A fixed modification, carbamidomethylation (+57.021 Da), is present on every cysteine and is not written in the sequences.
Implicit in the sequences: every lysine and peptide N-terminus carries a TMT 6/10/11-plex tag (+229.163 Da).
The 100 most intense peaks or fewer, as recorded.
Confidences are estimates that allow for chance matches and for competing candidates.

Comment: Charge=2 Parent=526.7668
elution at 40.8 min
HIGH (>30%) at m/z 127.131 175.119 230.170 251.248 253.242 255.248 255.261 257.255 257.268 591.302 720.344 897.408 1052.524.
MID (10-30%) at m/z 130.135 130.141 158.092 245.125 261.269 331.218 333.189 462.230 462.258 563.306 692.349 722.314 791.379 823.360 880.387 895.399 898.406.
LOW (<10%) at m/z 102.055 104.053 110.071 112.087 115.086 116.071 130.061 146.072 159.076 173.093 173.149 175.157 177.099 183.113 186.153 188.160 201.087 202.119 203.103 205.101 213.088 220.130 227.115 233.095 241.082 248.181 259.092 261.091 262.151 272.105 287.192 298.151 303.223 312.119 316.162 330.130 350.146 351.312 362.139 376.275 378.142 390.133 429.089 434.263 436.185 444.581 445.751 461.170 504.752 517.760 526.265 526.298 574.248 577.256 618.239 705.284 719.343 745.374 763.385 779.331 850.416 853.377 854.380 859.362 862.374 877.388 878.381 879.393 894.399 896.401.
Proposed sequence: TMEEASR [99%]
Chemical formula: C39[13C]4H74N11[15N]O16S
Theoretical neutral mass: 1051.5171 Da
Bond coverage: 6 of 6
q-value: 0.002
Residues whose order the peaks leave open: none
Peak identities:
102.055,Imm-E
104.053,Imm-M
112.087,Imm-R-NH3
127.131,reporter
130.135,reporter
130.141,reporter
158.092,y1-NH3
175.119,y1
230.170,whole tag
245.125,y2-NH3
262.151,y2
303.223,a1
312.119,EEA-H2O internal
316.162,y3-NH3
330.130,EEA internal
331.218,b1
333.189,y3
390.133,MEE internal
434.263,a2
461.170,MEEA internal
462.230,y4
462.258,b2
517.760,prec-H2O^2
563.306,a3
574.248,y5-NH3
591.302,b3
692.349,a4
705.284,y6-NH3
720.344,b4
722.314,y6
763.385,a5
791.379,b5
1052.524,prec

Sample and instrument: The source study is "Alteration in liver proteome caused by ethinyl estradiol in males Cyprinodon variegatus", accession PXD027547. Material from Cyprinodon variegatus was analysed. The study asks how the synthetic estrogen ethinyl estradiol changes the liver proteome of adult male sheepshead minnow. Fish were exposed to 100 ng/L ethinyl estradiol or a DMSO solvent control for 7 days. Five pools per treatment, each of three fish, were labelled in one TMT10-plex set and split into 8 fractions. Sample conditions: run type: fraction series; material: liver; sex: male; TMT mix: 5 ethinyl estradiol 100 ng/L pools and 5 solvent control (DMSO) pools; time: 7 days exposure. For digestion, trypsin was used. MS/MS acquired on LTQ Orbitrap Elite.